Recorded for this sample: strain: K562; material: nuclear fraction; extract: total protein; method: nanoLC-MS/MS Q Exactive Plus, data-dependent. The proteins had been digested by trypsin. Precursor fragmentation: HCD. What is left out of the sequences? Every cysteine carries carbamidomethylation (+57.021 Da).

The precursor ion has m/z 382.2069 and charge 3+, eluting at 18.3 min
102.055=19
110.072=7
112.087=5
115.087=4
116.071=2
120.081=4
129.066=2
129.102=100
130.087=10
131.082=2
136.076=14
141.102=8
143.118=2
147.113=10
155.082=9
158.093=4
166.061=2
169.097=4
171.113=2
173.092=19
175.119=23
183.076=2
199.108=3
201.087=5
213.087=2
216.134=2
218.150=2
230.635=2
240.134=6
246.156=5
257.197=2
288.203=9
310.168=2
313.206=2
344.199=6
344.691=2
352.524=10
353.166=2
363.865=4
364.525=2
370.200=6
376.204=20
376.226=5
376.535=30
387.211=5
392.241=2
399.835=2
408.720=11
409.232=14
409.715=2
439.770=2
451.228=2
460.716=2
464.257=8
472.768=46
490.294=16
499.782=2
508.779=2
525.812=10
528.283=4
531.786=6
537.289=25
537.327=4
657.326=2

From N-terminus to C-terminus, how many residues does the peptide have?
9 residues.

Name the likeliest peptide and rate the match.
AEKERNELR
Confidence in the match: high, 99%

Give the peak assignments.
175.119 is y1, 288.203 is y2, 344.199 is y5++, 408.720 is y6++, 472.768 is y7++, 537.289 is y8++, 201.087 is b2, 158.093 is y1-NH3, 464.257 is y7-NH3++, 528.283 is y8-H2O++, 183.076 is b2-H2O, 173.092 is a2, 376.204 is parent-H2O+++, 376.535 is parent-NH3+++, 102.055 is Imm-E, 112.087 is Imm-R-NH3

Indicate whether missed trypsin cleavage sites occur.
No cut occurred after K3 and R5, so the count is 2.

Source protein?
Unconventional myosin-XVIIIa (MYO18A, Q92614), residues 1273 to 1281.

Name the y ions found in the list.
y1, y2, y5, y6, y7 and y8.